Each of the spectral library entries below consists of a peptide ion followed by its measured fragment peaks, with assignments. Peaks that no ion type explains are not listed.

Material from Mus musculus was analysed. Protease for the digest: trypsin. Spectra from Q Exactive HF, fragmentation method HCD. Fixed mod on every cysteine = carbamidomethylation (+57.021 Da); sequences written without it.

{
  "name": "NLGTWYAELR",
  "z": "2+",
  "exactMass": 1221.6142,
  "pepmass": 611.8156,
  "peaks": {"136.0759": [615, "immonium Y"], "159.0919": [765, "immonium W"], "175.1193": [578, "y1"], "200.1396": [1000, "a2"], "228.1345": [286, "b2"], "288.2034": [368, "y2"], "488.2829": [227, "y4"], "651.3471": [338, "y5"], "837.4237": [272, "y6"], "995.4968": [574, "y8"]}
}
Match confidence: confident

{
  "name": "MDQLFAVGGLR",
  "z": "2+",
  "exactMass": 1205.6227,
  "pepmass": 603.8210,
  "peaks": {"120.0812": [1000, "immonium F"], "158.0927": [111, "y1-NH3"], "175.1193": [371, "y1"], "233.1653": [369, "int LF-CO"], "244.0931": [191, "int DQ"], "247.0750": [119, "b2"], "261.1601": [135, "int LF"], "375.1340": [251, "b3"], "402.2463": [235, "y4"], "501.3153": [195, "y5"], "572.3527": [403, "y6"], "719.4214": [727, "y7"], "832.5043": [331, "y8"], "1075.5909": [95, "y10"]}
}
Match confidence: confident

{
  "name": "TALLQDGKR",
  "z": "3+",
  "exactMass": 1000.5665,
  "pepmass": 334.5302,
  "peaks": {"145.0973": [652, "a2"], "158.0925": [198, "y1-NH3"], "173.0923": [134, "b2"], "175.1191": [1000, "y1"], "360.2354": [446, "y3"], "475.2623": [182, "y4"], "586.2948": [106, "y5-NH3"], "603.3214": [363, "y5"], "716.4062": [217, "y6"]}
}
Match confidence: confident